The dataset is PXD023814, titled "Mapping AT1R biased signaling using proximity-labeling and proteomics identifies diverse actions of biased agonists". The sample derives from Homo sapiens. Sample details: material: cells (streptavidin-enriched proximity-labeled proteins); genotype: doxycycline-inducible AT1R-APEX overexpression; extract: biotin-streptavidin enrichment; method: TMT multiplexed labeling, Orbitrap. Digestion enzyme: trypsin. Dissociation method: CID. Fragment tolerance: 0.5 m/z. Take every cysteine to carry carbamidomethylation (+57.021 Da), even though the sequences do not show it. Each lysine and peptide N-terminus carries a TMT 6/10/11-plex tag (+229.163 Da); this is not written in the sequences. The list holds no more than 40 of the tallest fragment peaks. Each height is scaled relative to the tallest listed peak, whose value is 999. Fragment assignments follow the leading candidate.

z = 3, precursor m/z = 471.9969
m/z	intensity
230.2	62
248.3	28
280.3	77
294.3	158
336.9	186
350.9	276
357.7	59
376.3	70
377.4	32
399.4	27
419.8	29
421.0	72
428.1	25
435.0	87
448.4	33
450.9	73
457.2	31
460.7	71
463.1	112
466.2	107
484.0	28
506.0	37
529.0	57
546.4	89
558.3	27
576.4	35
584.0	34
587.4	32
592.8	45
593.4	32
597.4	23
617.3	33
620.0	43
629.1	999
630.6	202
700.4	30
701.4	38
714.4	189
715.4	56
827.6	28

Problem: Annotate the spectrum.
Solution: y1 +K at 376.3, y3 +GI at 546.4, y4 +A at 617.3, y5 +P at 714.4, y5 2+ at 357.7, y6 +L at 827.6, b1 +K at 587.4, b1 2+ at 294.3, b2 +L at 700.4, b2 2+ at 350.9, b4 2+ +PA at 435.0, b5 2+ +G at 463.1, prec-H2O 3+ at 466.2, y5 iso1 at 715.4

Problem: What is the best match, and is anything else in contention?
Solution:
1) KLPAGIK [0.99]

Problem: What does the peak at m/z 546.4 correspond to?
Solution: The identity of the m/z 546.4 peak is y3: the last 3 residues (GIK), charge 1+.

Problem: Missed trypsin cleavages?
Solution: Number missed: 1, directly after K1.

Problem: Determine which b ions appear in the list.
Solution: b1, b2, b4 and b5.